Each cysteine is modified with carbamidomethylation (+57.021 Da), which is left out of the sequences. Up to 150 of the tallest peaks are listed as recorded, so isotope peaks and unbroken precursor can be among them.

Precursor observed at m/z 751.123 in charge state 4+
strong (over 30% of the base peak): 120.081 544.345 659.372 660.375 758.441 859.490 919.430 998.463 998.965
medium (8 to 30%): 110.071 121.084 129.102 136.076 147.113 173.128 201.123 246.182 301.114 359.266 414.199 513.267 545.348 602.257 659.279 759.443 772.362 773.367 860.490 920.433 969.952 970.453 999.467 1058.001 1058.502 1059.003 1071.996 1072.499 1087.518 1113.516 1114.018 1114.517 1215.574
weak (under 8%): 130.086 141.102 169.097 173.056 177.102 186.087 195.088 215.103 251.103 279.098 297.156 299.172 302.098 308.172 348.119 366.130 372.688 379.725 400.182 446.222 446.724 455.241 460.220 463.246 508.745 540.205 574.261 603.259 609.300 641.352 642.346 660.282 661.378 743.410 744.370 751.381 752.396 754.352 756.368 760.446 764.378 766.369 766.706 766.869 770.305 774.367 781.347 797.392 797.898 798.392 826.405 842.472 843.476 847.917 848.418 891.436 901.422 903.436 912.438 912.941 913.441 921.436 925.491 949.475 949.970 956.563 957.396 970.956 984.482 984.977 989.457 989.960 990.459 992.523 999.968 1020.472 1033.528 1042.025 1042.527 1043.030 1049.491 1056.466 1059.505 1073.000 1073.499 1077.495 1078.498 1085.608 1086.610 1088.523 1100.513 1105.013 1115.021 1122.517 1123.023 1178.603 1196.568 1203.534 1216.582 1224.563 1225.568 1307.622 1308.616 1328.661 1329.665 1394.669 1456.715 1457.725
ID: YDSVHGIFPAQIQHTEDGFTVDGQLVK (prob. 99%)
Mods: none; Monoisotopic mass: 3000.4618 Da; Matched intensity: 84%; Bonds covered: 23 of 26; Residues the ladder does not order: Y1-D2, V4-H5, G23-Q24
Assignments: 120.081 is Imm-F, 659.372 is y6, 758.441 is y7, 919.430 is b8, 544.345 is y5, 998.965 is b18++ isotope, 998.463 is b18++, 859.490 is y8, 660.375 is y6 isotope, 772.362 is b7, 173.128 is int. TV-CO, 136.076 is Imm-Y, 110.071 is Imm-H, 999.467 is b18++ 2nd isotope, 920.433 is b8 isotope, 1114.018 is b20-H2O++ isotope, 759.443 is y7 isotope, 147.113 is y1, 659.279 is b6, 301.114 is int. DGQ, 1113.516 is b20-H2O++, 602.257 is b5, 414.199 is int. DGQL, 860.490 is y8 isotope, 773.367 is b7 isotope, 1072.499 is b19++ isotope, 246.182 is y2, 970.453 is b17++ isotope, 1071.996 is b19++, 201.123 is int. TV, 545.348 is y5 isotope, 969.952 is b17++, 129.102 is y1-H2O, 121.084 is Imm-F isotope, 1114.517 is b20-H2O++ 2nd isotope, 1087.518 is b10, 359.266 is y3, 1215.574 is b11, 574.261 is a5, 297.156 is int. PAQ, 130.086 is y1-NH3, 1073.000 is b19++ 2nd isotope, 999.968 is b18++ 3rd isotope, 1456.715 is b13, 661.378 is y6 2nd isotope, 299.172 is int. GQL, 891.436 is a8, 921.436 is b8 2nd isotope, 989.960 is b18-H2O++ isotope, 990.459 is b18-H2O++ 2nd isotope, 744.370 is a7, 1216.582 is b11 isotope, 1457.725 is b13 isotope, 660.282 is b6 isotope, 970.956 is b17++ 2nd isotope, 1123.023 is b20++ isotope, 848.418 is b15++ isotope, 989.457 is b18-H2O++, 279.098 is b2, 1328.661 is b12, 1088.523 is b10 isotope, 1115.021 is b20-H2O++ 3rd isotope, 912.941 is b16++ isotope, 949.970 is y17-NH3++ isotope, 508.745 is b9++, 1042.025 is y19++, 797.392 is b14++, 186.087 is int. GQ, 901.422 is b8-H2O, 366.130 is b3, 603.259 is b5 isotope, 847.917 is b15++, 308.172 is int. HGI, 1073.499 is b19++ 3rd isotope, 984.977 is y18-NH3++, 912.438 is b16++, 1122.517 is b20++, 173.056 is int. DG, 348.119 is b3-H2O, 754.352 is b7-H2O, 215.103 is int. VD, 949.475 is y17-NH3++, 169.097 is int. PA, 774.367 is b7 2nd isotope, 1042.527 is y19++ isotope, 195.088 is int. HG, 764.378 is y14-H2O++, 455.241 is int. HGIF, 1329.665 is b12 isotope, 251.103 is a2, 797.898 is b14++ isotope, 642.346 is y6-NH3, 460.220 is b8++, 141.102 is int. PA-CO, 903.436 is b16-H2O++, 1043.030 is y19++ 2nd isotope, 760.446 is y7 2nd isotope, 1178.603 is y11, 400.182 is int. VDGQ, 379.725 is y7++, 302.098 is int. EDG, 913.441 is b16++ 2nd isotope

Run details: The proteins were cleaved with trypsin. Mass spectrometer Orbitrap Exploris 480, fragmentation HCD.